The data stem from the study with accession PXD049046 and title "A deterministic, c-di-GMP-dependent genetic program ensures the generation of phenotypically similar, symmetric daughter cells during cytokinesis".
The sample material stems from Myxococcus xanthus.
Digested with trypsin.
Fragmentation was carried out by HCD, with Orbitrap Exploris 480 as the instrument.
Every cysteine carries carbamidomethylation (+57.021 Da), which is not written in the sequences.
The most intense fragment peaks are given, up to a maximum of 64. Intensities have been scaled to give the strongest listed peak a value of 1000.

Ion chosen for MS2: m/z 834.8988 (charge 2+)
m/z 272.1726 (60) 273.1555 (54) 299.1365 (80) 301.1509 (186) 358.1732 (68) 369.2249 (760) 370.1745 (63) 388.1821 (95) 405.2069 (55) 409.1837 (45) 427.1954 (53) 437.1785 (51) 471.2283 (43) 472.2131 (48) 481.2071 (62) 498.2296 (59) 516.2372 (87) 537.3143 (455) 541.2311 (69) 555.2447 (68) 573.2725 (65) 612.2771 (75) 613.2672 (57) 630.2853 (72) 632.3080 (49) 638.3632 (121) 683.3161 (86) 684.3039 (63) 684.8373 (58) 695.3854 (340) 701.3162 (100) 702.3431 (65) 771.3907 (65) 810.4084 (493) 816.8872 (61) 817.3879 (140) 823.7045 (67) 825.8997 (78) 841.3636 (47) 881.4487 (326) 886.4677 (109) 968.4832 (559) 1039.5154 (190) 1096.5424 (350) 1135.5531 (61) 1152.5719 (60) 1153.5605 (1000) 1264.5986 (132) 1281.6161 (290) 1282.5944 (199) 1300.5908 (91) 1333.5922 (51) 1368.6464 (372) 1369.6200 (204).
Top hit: ASAASQGGASAN[Deamidated]GTPAPPR
Conf.: very strong
PTMs: deamidation on N12 | Formula: C67H109N23O27 | Monoisotopic mass: 1667.7863 Da | Matched intensity: 82% | Bonds covered: 13 of 18 | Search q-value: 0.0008 | Source protein: ImpA N-terminal domain-containing protein (MXAN_4806, Q1D306) | Species: Myxococcus xanthus
Peak identities: 272.1726 y2 | 273.1555 a4 | 301.1509 b4 | 358.1732 internal AASQ | 369.2249 y3 | 370.1745 b5-H2O | 388.1821 b5 | 498.2296 b6-H2O | 516.2372 b6 | 537.3143 y5 | 555.2447 b7-H2O | 573.2725 b7 | 612.2771 b8-H2O | 613.2672 b8-NH3 | 630.2853 b8 | 632.3080 y14-H2O^2 | 638.3632 y6 | 683.3161 b9-H2O | 684.3039 b9-NH3 | 684.8373 y15^2 | 695.3854 y7 | 701.3162 b9 | 810.4084 y8 | 825.8997 p-H2O^2 | 881.4487 y9 | 968.4832 y10 | 1039.5154 y11 | 1096.5424 y12 | 1135.5531 y13-H2O | 1153.5605 y13 | 1264.5986 y14-NH3 | 1281.6161 y14 | 1300.5908 b16 | 1368.6464 y15